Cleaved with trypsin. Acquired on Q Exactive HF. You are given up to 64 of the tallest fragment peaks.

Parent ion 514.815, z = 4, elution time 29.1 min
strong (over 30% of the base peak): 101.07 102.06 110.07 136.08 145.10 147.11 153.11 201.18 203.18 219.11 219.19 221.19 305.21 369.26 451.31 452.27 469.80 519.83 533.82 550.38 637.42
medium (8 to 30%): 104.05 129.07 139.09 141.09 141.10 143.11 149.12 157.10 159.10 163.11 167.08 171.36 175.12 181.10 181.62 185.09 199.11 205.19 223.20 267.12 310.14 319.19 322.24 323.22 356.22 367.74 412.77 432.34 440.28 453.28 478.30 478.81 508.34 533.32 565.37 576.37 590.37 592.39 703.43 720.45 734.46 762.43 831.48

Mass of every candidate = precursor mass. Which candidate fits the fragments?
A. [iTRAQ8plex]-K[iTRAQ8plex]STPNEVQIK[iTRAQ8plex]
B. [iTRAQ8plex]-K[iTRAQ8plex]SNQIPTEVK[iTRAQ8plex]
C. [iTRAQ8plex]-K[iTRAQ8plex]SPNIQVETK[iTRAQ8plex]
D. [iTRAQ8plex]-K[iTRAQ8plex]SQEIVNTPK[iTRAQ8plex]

(B)
b and y ions matched: 3 for A, 7 for B, 3 for C and 3 for D.

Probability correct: 0.99
Fragment assignments:
- 533.82: b4^2
- 451.31: y1
- 369.26: b1^2
- 469.80: b3^2
- 305.21: whole tag
- 101.07: imm Q
- 550.38: y2
- 102.06: imm E
- 412.77: b2^2
- 590.37: b5^2